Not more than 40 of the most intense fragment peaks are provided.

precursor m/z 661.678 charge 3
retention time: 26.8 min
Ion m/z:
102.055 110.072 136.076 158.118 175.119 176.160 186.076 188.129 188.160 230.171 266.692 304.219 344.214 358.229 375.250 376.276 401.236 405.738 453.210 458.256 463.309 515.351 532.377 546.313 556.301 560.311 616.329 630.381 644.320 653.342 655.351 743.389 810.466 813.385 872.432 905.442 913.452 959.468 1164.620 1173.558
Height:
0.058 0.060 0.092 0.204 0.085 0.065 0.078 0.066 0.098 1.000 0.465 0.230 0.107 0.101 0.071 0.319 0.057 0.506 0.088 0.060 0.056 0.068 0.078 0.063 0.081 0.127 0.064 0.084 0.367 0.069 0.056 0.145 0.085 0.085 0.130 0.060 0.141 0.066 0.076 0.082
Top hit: (+229.16)-NGGGEVESVDYDRK(+229.16) (0.99)
Elemental formula: C78[13C]8H137N21[15N]2O30
Share of listed intensity explained: 68%
Bonds covered: 10 of 13
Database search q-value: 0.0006
Protein: N-myc-interactor (Nmi, O35309)
Identified fragments: tag ion = 230.171, y4^2 = 405.738, y2^2 = 266.692, b5 = 644.320, y1 = 376.276, b6 = 743.389, b7 = 872.432, b1 = 344.214, Imm-Y = 136.076, y4 = 810.466, y3-NH3 = 630.381, b10 = 1173.558, y7^2 = 556.301, y2 = 532.377, y2-NH3 = 515.351, b8 = 959.468, a5 = 616.329, b3 = 458.256, Imm-E = 102.055, b2 = 401.236

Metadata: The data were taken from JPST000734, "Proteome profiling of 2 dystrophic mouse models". Taxonomy: Mus musculus. Experimental condition: strain: C57BL/6 background; material: tibialis anterior muscle; health: mixed: healthy and Duchenne muscular dystrophy models; time: 16 weeks of age; multiplexed genotypes: wild type, mdx, mdx52 (3 mice each); fraction: IEF fraction 38. Enzyme used for proteolysis: trypsin. Spectra were acquired by HCD fragmentation; the instrument was Q Exactive.